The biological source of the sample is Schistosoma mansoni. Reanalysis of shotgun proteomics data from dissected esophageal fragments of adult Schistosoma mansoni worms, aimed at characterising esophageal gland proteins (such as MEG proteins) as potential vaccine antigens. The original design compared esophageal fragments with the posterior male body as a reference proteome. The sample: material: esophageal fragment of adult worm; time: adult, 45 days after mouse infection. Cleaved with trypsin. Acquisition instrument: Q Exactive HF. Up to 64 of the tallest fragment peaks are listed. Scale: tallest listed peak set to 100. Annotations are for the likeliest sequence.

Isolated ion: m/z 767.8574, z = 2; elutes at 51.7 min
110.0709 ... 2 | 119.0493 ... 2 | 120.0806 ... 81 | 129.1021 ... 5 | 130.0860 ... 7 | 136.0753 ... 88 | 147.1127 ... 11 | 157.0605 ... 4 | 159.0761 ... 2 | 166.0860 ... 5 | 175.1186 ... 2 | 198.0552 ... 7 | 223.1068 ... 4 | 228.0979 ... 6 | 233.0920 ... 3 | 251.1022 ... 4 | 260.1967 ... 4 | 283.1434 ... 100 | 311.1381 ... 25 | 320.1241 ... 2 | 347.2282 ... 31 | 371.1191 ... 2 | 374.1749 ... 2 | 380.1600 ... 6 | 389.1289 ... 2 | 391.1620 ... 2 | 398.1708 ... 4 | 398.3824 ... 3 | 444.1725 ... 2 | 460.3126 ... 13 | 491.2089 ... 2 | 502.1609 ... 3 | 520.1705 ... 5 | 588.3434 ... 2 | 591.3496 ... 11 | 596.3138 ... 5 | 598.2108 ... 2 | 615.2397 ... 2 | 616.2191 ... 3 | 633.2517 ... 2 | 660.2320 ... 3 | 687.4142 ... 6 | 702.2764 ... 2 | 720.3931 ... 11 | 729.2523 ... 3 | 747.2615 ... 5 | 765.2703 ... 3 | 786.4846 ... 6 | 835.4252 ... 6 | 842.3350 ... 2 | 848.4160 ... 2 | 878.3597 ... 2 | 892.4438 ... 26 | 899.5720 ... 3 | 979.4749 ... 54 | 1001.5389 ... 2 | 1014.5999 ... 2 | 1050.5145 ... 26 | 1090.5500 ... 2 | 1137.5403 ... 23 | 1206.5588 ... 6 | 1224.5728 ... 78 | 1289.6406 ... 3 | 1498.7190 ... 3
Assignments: 147.1127 y1 | 260.1967 y2 | 347.2282 y3 | 460.3126 y4 | 591.3496 y5 | 720.3931 y6 | 835.4252 y7 | 892.4438 y8 | 979.4749 y9 | 1050.5145 y10 | 1137.5403 y11 | 1224.5728 y12 | 311.1381 b2 | 398.1708 b3 | 129.1021 y1-H2O | 130.0860 y1-NH3 | 1206.5588 y12-H2O | 380.1600 b3-H2O | 283.1434 a2 | 159.0761 int. SA | 223.1068 int. YS-CO | 233.0920 int. YS-H2O | 251.1022 int. YS | 374.1749 int. EMI | 389.1289 int. SGDE | 120.0806 imm. F | 136.0753 imm. Y
Proposed sequence: FYSSASGDEMISLK [firm, 99%]
Modified residues: none
Elemental formula: C67H103N15O24S
Mass error: -1.2 ppm
Share of listed intensity explained: 85%
Bonds covered: 12 of 13
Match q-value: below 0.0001
Residues whose order the peaks leave open: F1-Y2